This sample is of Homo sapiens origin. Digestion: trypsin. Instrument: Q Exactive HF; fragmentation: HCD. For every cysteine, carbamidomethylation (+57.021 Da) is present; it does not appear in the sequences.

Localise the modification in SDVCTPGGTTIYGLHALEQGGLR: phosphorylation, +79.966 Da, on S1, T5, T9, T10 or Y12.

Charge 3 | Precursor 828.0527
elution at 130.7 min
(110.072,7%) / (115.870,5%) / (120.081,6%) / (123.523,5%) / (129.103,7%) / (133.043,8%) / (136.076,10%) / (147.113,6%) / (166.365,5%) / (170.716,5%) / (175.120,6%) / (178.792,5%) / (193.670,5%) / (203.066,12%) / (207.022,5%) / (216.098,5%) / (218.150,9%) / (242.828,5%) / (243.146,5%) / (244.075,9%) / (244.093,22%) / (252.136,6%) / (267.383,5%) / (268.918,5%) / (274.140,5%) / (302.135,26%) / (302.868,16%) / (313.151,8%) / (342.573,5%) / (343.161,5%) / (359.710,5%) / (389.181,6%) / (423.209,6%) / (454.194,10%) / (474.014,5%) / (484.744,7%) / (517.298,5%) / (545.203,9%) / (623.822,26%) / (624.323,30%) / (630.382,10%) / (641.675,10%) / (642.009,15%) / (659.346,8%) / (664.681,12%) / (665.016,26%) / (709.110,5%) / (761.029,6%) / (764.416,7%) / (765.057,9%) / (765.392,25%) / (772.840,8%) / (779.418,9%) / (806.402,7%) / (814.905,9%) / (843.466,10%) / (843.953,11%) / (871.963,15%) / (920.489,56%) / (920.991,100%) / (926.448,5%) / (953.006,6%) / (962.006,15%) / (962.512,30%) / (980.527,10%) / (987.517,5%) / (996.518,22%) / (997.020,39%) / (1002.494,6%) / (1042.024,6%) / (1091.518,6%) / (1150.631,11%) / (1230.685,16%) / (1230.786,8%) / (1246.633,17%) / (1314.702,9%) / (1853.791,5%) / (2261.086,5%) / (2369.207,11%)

The modification resides on T5; written in full, SDVCT[Phospho]PGGTTIYGLHALEQGGLR. The site that agrees with b2 at 203.066 and b3 at 302.135 is T5 and not S1. Putting the modification on T5 matches y17²⁺ at 871.963 and y18²⁺ at 920.489; putting it on T9 does not. For y14²⁺ at 764.416, y17²⁺ at 871.963 and y18²⁺ at 920.489, T5 gives a match and placement on T10 gives none.

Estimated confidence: 0.99
Ions assigned: 920.991: y18²⁺ isotope, 920.489: y18²⁺, 962.512: y9-H2O, 302.135: b3, 871.963: y17²⁺, 962.006: y19-H3PO4²⁺, 203.066: b2, 1150.631: y11, 136.076: Imm-Y, 843.466: y8, 980.527: y9, 545.203: b5-H3PO4, 659.346: y6, 133.043: Imm-C(cam), 313.151: int(PGGT), 110.072: Imm-H, 764.416: y14²⁺, 1042.024: y20-H3PO4²⁺, 175.120: y1, 274.140: a3, 216.098: int(GGT)